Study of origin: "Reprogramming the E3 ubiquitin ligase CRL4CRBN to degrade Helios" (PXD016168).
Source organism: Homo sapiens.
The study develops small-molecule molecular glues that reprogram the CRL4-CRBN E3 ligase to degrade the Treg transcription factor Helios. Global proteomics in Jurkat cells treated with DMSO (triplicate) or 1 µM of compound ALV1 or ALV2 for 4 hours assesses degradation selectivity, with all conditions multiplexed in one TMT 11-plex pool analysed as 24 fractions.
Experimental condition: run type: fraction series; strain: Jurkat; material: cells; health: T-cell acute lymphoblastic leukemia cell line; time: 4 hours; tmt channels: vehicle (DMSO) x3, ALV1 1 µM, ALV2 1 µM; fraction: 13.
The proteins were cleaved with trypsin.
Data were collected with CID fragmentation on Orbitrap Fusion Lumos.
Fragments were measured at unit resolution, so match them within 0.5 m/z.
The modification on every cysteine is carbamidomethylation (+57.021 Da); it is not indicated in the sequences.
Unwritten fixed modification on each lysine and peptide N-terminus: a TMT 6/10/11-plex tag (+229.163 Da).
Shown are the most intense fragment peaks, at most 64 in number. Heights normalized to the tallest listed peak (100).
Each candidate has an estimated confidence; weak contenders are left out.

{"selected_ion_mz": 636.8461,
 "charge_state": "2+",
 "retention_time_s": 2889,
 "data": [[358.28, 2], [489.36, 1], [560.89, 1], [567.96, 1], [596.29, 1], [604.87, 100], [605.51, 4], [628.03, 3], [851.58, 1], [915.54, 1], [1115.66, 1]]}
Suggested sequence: QMM[Oxidation]GGFK
Match confidence: probable
Alternatives: QM[Oxidation]MGGFK [unlikely]
These differ only in where the modification sits.
Mods: oxidation on M3
Elemental formula: C50[13C]8H95N11[15N]2O14S2
Calculated monoisotopic mass: 1271.6772 Da
Precursor mass error: +0.4 ppm
Intensity explained: 3%
Backbone bonds with an ion: 1 of 6
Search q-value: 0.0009
Protein's organism: Homo sapiens
Peak annotations, assuming the first: 628.03 is precursor-H2O^2+, 489.36 is b2